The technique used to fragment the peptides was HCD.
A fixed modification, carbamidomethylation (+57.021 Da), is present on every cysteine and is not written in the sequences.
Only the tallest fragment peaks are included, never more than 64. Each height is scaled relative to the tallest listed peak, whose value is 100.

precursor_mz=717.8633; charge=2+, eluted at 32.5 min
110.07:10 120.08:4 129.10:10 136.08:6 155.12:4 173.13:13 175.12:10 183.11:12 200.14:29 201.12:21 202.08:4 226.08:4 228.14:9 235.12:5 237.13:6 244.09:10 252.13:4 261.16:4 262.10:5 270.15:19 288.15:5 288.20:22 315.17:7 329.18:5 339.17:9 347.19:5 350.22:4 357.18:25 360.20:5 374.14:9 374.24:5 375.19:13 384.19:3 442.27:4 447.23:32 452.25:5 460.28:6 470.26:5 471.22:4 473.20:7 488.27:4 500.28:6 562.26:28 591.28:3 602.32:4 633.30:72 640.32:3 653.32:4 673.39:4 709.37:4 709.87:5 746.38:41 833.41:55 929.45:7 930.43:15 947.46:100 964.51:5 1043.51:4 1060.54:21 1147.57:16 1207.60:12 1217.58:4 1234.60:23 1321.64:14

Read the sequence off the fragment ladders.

Precursor m/z 717.8633, charge 2+, neutral mass 1433.712 Da.

y series, C-terminal end first, starting from the mass of water plus a proton (19.018):
y1 175.12: +156.10 = R
y3 360.20: +185.08 = possibly A + N, or G + Q
y4 447.23: +87.03 = S
y5 562.26: +115.03 = D
y6 633.30: +71.04 = A
y7 746.38: +113.08 = L/I
y8 833.41: +87.03 = S
y9 947.46: +114.05 = N
y10 1060.54: +113.08 = L/I
y11 1147.57: +87.03 = S
y12 1234.60: +87.03 = S
y13 1321.64: +87.04 = S
Gap from the last y ion to MH+: 113.08 = L/I

The b series is read from the N-terminus and starts from a proton (1.007):
b2 201.12: +200.11 = possibly L/I + S, or T + V
b4 375.19: +174.07 = perhaps S + S
b5 488.27: +113.08 = L/I
b6 602.32: +114.05 = N

So far the sequence reads LSSSLNSLADS(185.08 Da)R, with masses in place of the unread parts. I and L are not distinguished.

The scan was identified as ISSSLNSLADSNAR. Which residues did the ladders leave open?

- NA: calculated 185.080, observed 185.08
Its calculated mass is 1433.711 Da, and the precursor gives 1433.712.

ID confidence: 99%
Peaks accounted for: [(173.13, "a2"), (175.12, "y1"), (183.11, "b2-H2O"), (200.14, "int LN-CO"), (201.12, "b2"), (202.08, "int NS"), (228.14, "int LN"), (244.09, "int SSS-H2O"), (262.10, "int SSS"), (270.15, "b3-H2O"), (315.17, "int SLN"), (347.19, "a4"), (357.18, "b4-H2O"), (360.20, "y3"), (375.19, "b4"), (447.23, "y4"), (460.28, "a5"), (470.26, "b5-H2O"), (488.27, "b5"), (562.26, "y5"), (602.32, "b6"), (633.30, "y6"), (746.38, "y7"), (833.41, "y8"), (929.45, "y9-H2O"), (930.43, "y9-NH3"), (947.46, "y9"), (1043.51, "y10-NH3"), (1060.54, "y10"), (1147.57, "y11"), (1217.58, "y12-NH3"), (1234.60, "y12"), (1321.64, "y13")]